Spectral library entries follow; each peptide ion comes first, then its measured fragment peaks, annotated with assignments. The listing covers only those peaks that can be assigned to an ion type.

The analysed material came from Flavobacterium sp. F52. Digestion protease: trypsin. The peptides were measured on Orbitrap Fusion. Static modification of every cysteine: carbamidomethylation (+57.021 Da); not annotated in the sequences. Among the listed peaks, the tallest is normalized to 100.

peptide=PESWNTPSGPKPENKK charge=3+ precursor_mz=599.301
    296.12  8 "b(3)-18"
    314.13  7 "b(3)"
    389.25  4 "y(3)"
    420.76  9 "y(7)(2+)"
    472.22  7 "a(4)"
    500.22  3 "b(4)"
    541.30  17 "y(10)(2+)"
    583.32  3 "y(11)-17(2+)"
    591.82  8 "y(11)(2+)"
    593.30  36 "p-18(3+)"
    597.33  3 "y(5)-18"
    614.26  13 "b(5)"
    615.34  16 "y(5)"
    648.85  32 "y(12)(2+)"
    687.31  4 "a(6)"
    697.30  5 "b(6)-18"
    715.31  5 "b(6)"
    732.87  6 "y(13)-18(2+)"
    741.89  25 "y(13)(2+)"
    776.39  3 "y(14)-18(2+)"
    776.88  9 "y(14)-17(2+)"
    785.40  91 "y(14)(2+)"
    785.90  100 "y(14)(2+)+i"
    825.39  10 "b(15)(2+)"
    825.90  16 "b(15)(2+)+i"
    840.92  8 "y(15)-18(2+)"
    849.92  53 "y(15)(2+)"
    897.52  5 "y(8)"
    1081.59  10 "y(10)"
    1181.56  3 "b(11)"
Reliability: 99%

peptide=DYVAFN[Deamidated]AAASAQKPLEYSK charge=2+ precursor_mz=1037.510
    263.10  10 "int(FN[Deamidated])"
    279.10  20 "b(2)"
    350.17  12 "a(3)"
    378.16  62 "b(3)"
    397.20  34 "y(3)"
    405.18  11 "int(AFN[Deamidated]A)"
    449.20  70 "b(4)"
    526.25  10 "y(4)"
    596.27  23 "b(5)"
    682.36  9 "y(13)(2+)"
    711.30  29 "b(6)"
    736.39  100 "y(6)"
    782.34  31 "b(7)"
    813.41  12 "y(15)(2+)"
    835.36  11 "b(8)-18"
    839.92  10 "y(16)-18(2+)"
    848.93  33 "y(16)(2+)"
    849.43  41 "y(16)(2+)+i"
    853.37  12 "b(8)"
    889.96  11 "y(17)-17(2+)"
    898.47  32 "y(17)(2+)"
    906.40  20 "b(9)-18"
    955.45  9 "b(18)-18(2+)"
    980.02  13 "y(18)(2+)"
    1011.44  12 "b(10)"
    1029.01  45 "p-17(2+)"
    1064.47  9 "b(11)-18"
    1150.60  15 "y(10)"
Reliability: 99%

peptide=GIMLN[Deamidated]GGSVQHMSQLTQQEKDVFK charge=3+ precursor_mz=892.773
    302.16  47 "b(3)"
    415.23  8 "b(4)"
    508.28  13 "y(4)"
    530.26  31 "b(5)"
    712.83  10 "b(14)-17(2+)"
    725.87  17 "y(12)(2+)"
    765.41  11 "y(6)"
    813.38  8 "b(9)-17"
    836.07  95 "y(22)(3+)"
    859.92  14 "y(14)(2+)"
    887.10  12 "p-17(3+)"
    923.95  15 "y(15)(2+)"
    924.45  18 "y(15)(2+)+i"
    973.49  17 "y(16)(2+)"
    1017.01  13 "y(17)(2+)"
    1045.52  19 "y(18)(2+)"
    1074.03  41 "y(19)(2+)"
    1131.54  100 "y(20)(2+)"
    1188.08  37 "y(21)(2+)"
    1253.59  12 "y(22)(2+)"
Reliability: 99%

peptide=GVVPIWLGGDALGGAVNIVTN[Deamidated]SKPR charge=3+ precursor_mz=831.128
    272.17  7 "y(2)"
    401.73  7 "y(7)(2+)"
    470.28  5 "y(4)-17"
    487.29  5 "y(4)"
    602.33  6 "y(5)"
    624.39  5 "a(6)"
    628.85  5 "y(12)(2+)"
    652.38  5 "b(6)"
    657.36  11 "y(13)(2+)"
    703.37  16 "y(6)"
    713.91  7 "y(14)(2+)"
    746.08  100 "y(22)(3+)"
    749.43  6 "y(15)(2+)"
    765.47  10 "b(7)"
    779.10  21 "y(23)(3+)"
    797.94  5 "y(16)-18(2+)"
    802.44  31 "y(7)"
    825.44  5 "p-17(3+)"
    863.96  60 "y(18)(2+)"
    915.54  7 "y(8)"
    920.50  47 "y(19)(2+)"
    1013.54  41 "y(20)(2+)"
    1029.57  6 "y(9)"
    1070.08  5 "y(21)(2+)"
    1118.61  47 "y(22)(2+)"
Reliability: 98%